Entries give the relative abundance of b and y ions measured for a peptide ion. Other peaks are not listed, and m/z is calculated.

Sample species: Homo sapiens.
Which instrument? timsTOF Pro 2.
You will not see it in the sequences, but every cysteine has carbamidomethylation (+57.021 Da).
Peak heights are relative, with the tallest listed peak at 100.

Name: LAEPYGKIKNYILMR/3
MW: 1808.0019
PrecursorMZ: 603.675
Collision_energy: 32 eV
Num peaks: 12
411.224 41 b4
419.243 78 y3
469.268 39 y7²⁺
532.328 68 y4
618.368 75 y10²⁺
699.900 83 y11²⁺
748.426 100 y12²⁺
809.434 90 y6
812.948 37 y13²⁺
848.466 63 y14²⁺
937.529 17 y7
1050.613 34 y8

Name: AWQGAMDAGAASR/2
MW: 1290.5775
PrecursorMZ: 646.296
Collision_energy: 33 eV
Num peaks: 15
258.124 44 b2
262.151 11 y2
333.188 11 y3
386.182 45 b3
404.225 18 y4
443.204 30 b4
461.247 41 y5
514.241 11 b5
532.284 39 y6
647.311 100 y7
760.308 7 b7
778.351 36 y8
849.388 6 y9
906.410 50 y10
1034.468 23 y11

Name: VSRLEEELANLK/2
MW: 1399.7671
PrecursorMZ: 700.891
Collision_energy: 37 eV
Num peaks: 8
374.240 22 y3
445.277 11 y4
558.361 25 y5
687.404 5 y6
714.378 100 b6
843.421 14 b7
956.505 31 b8
1027.542 24 b9

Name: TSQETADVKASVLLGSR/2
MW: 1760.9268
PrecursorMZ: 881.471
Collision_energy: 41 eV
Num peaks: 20
317.146 91 b3
319.172 81 y3
432.257 59 y4
446.188 67 b4
545.341 69 y5
618.273 19 b6
644.409 31 y6
731.441 100 y7
733.300 36 b7
802.478 16 y8
832.368 17 b8
930.573 88 y9
960.463 31 b9
1029.641 58 y10
1031.500 80 b10
1144.668 22 y11
1215.706 41 y12
1316.753 33 y13
1443.769 16 b14
1445.796 39 y14

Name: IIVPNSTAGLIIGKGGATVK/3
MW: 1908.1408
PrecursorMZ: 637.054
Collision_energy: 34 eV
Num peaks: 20
227.175 14 b2
326.244 18 b3
330.706 70 y7²⁺
347.229 44 y3
415.758 69 y9²⁺
418.266 100 y4
532.309 83 y6
643.396 20 y14²⁺
660.404 55 y7
686.912 96 y15²⁺
717.425 39 y8
743.933 68 y16²⁺
792.459 41 y17²⁺
830.509 58 y9
832.491 52 b18²⁺
841.994 65 y18²⁺
853.478 59 b9
898.536 75 y19²⁺
943.594 59 y10
1113.699 76 y12

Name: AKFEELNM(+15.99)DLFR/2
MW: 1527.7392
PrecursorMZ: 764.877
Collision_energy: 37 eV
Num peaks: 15
322.187 81 y2
347.208 79 b3
435.271 60 y3
476.250 65 b4
550.298 56 y4
605.293 49 b5
697.334 18 y5
718.377 91 b6
811.377 35 y6
924.461 81 y7
1053.503 44 y8
1094.482 19 b9
1182.546 18 y9
1207.566 40 b10
1329.614 100 y10

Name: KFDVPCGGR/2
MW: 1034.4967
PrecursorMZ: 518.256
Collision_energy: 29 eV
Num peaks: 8
276.171 12 b2
391.198 24 b3
449.193 49 y4
490.266 45 b4
546.245 100 y5
645.314 46 y6
760.341 41 y7
907.409 45 y8

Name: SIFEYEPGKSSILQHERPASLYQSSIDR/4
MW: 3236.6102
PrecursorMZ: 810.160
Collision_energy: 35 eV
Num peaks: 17
348.192 27 b3
403.230 49 y3
477.234 52 b4
490.262 35 y4
577.294 90 y5
613.290 76 b11²⁺
640.298 12 b5
769.340 33 b6
829.916 100 y14²⁺
893.945 52 y15²⁺
950.487 33 y16²⁺
1138.542 35 b10
1158.109 29 y20²⁺
1185.608 26 b21²⁺
1186.620 13 y21²⁺
1235.146 28 y22²⁺
1299.667 33 y23²⁺

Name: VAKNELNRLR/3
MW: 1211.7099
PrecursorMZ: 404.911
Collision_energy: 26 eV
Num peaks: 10
288.203 72 y2
336.219 36 y5²⁺
400.741 70 y6²⁺
444.304 28 y3
457.762 85 y7²⁺
521.809 36 y8²⁺
557.328 100 y9²⁺
558.347 11 y4
671.431 74 y5
914.517 20 y7